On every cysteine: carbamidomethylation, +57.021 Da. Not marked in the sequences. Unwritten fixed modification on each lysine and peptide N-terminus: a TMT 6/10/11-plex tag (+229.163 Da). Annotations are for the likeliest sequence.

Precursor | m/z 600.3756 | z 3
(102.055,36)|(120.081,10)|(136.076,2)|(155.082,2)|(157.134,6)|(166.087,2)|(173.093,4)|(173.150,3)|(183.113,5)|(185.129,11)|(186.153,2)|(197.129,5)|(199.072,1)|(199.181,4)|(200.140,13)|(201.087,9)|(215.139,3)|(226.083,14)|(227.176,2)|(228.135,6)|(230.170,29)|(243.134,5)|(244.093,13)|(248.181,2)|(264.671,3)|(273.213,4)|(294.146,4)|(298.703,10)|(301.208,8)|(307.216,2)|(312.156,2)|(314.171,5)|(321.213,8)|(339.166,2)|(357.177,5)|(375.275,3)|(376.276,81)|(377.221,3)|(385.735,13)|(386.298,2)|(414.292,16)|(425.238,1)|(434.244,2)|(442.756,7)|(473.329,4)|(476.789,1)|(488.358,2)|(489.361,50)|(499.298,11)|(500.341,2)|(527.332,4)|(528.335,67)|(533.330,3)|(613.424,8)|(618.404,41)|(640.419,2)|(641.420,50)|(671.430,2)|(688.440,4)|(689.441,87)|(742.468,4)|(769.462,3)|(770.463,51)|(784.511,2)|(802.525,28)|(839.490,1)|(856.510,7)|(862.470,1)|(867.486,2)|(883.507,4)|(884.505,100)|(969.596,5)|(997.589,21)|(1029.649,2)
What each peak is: 102.06 E immonium; 157.13 int(IA-CO); 173.09 int(AE-CO); 185.13 int(IA); 199.18 int(II-CO); 200.14 int(LN-CO); 201.09 int(AE); 215.14 int(IE-CO); 226.08 int(EN-H2O); 227.18 int(II); 228.14 int(LN); 230.17 cleaved tag; 243.13 int(IE); 244.09 int(EN); 273.21 a1; 301.21 b1; 314.17 int(IAE); 339.17 int(NIE-H2O); 357.18 int(NIE); 376.28 y1; 386.30 a2; 414.29 b2; 489.36 y2; 500.34 a3; 528.34 b3; 613.42 a4; 618.40 y3; 641.42 b4; 671.43 y4-H2O; 689.44 y4; 742.47 a5; 770.46 b5; 784.51 y5-H2O; 802.53 y5; 856.51 a6; 867.49 b6-NH3; 884.51 b6; 969.60 a7; 997.59 b7; 1029.65 y7
Candidate: ALNIENIIAEIK
Reliability: secure, 99%
PTMs: only the fixed ones
Chemical formula: C76[13C]8H145N17[15N]2O23
Calculated mass: 1798.0970 Da
Explained intensity: 86%
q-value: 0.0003
Measured neutral mass: 1798.105 Da
Order taken from the database: none

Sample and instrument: Enzymatic digestion was performed using trypsin. How were the spectra acquired? On Q Exactive, using HCD.